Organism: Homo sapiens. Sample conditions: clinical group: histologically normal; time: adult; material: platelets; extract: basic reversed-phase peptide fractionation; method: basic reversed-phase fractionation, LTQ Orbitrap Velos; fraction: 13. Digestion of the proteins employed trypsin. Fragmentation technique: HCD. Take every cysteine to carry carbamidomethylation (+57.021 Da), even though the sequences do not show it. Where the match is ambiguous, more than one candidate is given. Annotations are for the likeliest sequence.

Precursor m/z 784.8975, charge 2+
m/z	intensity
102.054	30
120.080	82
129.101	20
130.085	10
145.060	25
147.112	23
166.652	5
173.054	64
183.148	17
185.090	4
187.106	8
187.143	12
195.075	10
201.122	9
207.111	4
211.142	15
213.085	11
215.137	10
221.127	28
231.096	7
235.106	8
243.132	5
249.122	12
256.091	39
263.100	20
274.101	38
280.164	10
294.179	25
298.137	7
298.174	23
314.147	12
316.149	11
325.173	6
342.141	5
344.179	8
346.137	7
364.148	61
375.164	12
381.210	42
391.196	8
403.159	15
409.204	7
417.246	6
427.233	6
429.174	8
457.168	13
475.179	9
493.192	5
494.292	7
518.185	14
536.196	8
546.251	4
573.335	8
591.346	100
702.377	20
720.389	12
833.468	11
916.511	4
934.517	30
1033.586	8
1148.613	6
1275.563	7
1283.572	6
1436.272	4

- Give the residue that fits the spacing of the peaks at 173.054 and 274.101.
  Delta = 101.047; match: threonine (T) (residue mass 101.048).

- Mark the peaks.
  imm(E) 102.054; imm(F) 120.080; y1-H2O 129.101; y1-NH3 130.085; a1 145.060; y1 147.112; b1 173.054; int. PL-CO 183.148; int. TL-CO 187.143; int. VT 201.122; int. SF-CO 207.111; int. PL 211.142; int. TL 215.137; int. TF-CO 221.127; int. SF 235.106; int. LE 243.132; int. TF 249.122; b2-H2O 256.091; int. FD 263.100; b2 274.101; int. PLS-H2O 280.164; y2 294.179; int. DVT-H2O 298.137; int. PLS 298.174; int. DVT 316.149; int. TLE 344.179; int. TFD-H2O 346.137; int. TFD 364.148; y3 381.210; b3-H2O 403.159; y4 494.292; b4-H2O 518.185; b4 536.196; y5-H2O 573.335; y5 591.346; y6-H2O 702.377; y6 720.389; y7 833.468; y8-H2O 916.511; y8 934.517; y9 1033.586; y10 1148.613

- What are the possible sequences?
  - [+43.0058]-ETFDVTLEPLSFK, probability 99%

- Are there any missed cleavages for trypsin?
  Zero.

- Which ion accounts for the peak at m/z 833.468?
  m/z 833.468, ion y7, the last 7 residues (LEPLSFK), charge 1+.